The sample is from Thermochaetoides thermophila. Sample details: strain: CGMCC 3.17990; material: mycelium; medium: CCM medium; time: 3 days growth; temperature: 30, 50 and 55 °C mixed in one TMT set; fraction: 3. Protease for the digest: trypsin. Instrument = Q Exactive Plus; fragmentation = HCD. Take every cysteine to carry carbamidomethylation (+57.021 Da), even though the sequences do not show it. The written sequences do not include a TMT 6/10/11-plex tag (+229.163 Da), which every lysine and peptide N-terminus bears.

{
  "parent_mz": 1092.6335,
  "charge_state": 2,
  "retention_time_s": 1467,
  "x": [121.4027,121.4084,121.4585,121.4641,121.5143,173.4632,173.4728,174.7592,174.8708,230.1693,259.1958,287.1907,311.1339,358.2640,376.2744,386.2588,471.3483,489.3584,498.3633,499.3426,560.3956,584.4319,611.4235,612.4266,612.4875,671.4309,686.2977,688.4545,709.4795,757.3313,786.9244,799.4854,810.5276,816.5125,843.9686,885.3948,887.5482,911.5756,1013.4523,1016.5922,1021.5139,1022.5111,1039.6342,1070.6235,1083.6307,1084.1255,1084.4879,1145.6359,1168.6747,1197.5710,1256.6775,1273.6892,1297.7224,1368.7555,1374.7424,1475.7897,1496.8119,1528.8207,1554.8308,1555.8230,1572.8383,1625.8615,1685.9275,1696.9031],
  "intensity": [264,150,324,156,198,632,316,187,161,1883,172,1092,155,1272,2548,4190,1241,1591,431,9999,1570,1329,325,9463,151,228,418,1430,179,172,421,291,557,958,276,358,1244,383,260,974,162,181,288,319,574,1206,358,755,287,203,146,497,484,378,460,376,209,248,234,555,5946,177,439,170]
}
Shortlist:
1. GVIIPTTQEEAQQALK (confident)
Mods: only the fixed ones | Formula: C91[13C]8H168N22[15N]2O30 | Mass error: -2.0 ppm | Share of listed intensity explained: 90% | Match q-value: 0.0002 | Source protein: Putative bifunctional purine biosynthetic protein (CTHT_0070180, G0SHI9) | Position in protein: 157-172 | Organism: Chaetomium thermophilum | Precursor neutral mass: 2183.252 Da | Residues the ladder does not order: none
Identified fragments: 376.27 -> y1+; 489.36 -> y2+; 560.40 -> y3+; 688.45 -> y4+; 816.51 -> y5+; 887.55 -> y6+; 1016.59 -> y7+; 1145.64 -> y8+; 1273.69 -> y9+; 1374.74 -> y10+; 1475.79 -> y11+; 1572.84 -> y12+; 786.92 -> y12++; 1685.93 -> y13+; 287.19 -> b1+; 386.26 -> b2+; 499.34 -> b3+; 612.43 -> b4+; 709.48 -> b5+; 810.53 -> b6+; 911.58 -> b7+; 1039.63 -> b8+; 1168.67 -> b9+; 1297.72 -> b10+; 1368.76 -> b11+; 1496.81 -> b12+; 671.43 -> y4-NH3+; 799.49 -> y5-NH3+; 1554.83 -> y12-H2O+; 1555.82 -> y12-NH3+; 259.20 -> a1+; 358.26 -> a2+; 471.35 -> a3+; 584.43 -> a4+; 1083.63 -> p-H2O++; 1084.13 -> p-NH3++; 686.30 -> internal PTTQEE; 230.17 -> tag ion